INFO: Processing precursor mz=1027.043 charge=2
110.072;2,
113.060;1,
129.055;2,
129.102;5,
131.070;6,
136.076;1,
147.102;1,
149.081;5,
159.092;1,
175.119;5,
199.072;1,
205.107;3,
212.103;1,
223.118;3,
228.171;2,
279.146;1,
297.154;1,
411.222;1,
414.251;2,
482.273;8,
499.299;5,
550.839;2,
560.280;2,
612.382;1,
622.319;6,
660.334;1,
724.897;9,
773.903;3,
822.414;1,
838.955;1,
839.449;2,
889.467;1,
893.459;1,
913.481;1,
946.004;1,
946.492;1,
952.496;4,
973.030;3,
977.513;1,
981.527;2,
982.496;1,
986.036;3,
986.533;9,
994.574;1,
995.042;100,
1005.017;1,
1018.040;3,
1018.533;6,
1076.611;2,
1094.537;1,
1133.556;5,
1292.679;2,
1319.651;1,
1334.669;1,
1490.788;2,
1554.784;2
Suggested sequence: KM(+15.99)TLDRSEYTSLIPNLR
Estimated confidence: firm, 99%
PTMs: oxidation on M2; Cleavages seen: 7 of 16; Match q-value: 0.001; Observed mass: 2052.071 Da; Residues whose order the peaks leave open: K1-T3, L4-D5, S7-E8, Y9-L12, P14-L16
Fragment matches: 175.119 [y1], 499.299 [y4], 612.382 [y5], 1076.611 [y9], 1292.679 [y11], 724.897 [y12++], 838.955 [y14++], 1554.784 [b13], 482.273 [y4-NH3], 773.903 [y13-NH3++], 1490.788 [b13-CH4SO], 995.042 [precursor-CH4SO++], 1018.040 [precursor-H2O++], 1018.533 [precursor-NH3++], 136.076 [Imm-Y]

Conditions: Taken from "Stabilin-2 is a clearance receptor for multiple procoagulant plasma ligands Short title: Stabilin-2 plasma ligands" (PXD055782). This one is from Homo sapiens. Sample conditions: material: cultured cells incubated with human plasma; treatment: human plasma and biotin (TurboID proximity labeling); extract: streptavidin pull-down of biotinylated proteins. enzyme=trypsin. Instrument used: Q Exactive. Fragmentation used: HCD.